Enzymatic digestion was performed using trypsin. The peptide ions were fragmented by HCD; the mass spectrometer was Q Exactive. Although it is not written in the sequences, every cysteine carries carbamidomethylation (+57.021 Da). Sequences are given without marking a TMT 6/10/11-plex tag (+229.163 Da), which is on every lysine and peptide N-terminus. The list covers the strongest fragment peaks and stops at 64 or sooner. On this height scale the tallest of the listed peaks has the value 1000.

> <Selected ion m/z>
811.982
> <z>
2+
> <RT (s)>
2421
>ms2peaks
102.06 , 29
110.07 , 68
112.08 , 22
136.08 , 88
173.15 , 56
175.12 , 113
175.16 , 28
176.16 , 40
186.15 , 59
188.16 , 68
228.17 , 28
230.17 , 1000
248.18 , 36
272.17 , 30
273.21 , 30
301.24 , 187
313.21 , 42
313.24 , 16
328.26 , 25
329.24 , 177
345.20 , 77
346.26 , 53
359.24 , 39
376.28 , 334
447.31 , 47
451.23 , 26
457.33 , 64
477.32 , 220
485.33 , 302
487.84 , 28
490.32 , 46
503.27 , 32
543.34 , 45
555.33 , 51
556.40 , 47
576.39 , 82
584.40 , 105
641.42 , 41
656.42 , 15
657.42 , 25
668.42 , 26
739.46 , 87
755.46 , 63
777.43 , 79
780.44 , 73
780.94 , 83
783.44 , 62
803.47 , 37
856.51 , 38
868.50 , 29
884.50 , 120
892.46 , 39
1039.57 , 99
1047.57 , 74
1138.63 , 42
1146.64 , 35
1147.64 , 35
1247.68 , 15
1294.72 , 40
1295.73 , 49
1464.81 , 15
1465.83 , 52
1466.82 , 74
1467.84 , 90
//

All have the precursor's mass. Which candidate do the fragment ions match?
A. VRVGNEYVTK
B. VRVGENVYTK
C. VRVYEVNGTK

A fits best.

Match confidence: 0.99
Fragment matches: 376.28 y1, 477.32 y2, 576.39 y3, 739.46 y4, 868.50 y5, 1039.57 y7, 1138.63 y8, 1294.72 y9, 329.24 b1, 584.40 b3, 641.42 b4, 755.46 b5, 884.50 b6, 1047.57 b7, 1146.64 b8, 1247.68 b9, 301.24 a1, 803.47 precursor-NH3++, 102.06 immonium E, 136.08 immonium Y, 230.17 cleaved tag, 1147.64 b8 iso1, 1295.73 y9 iso1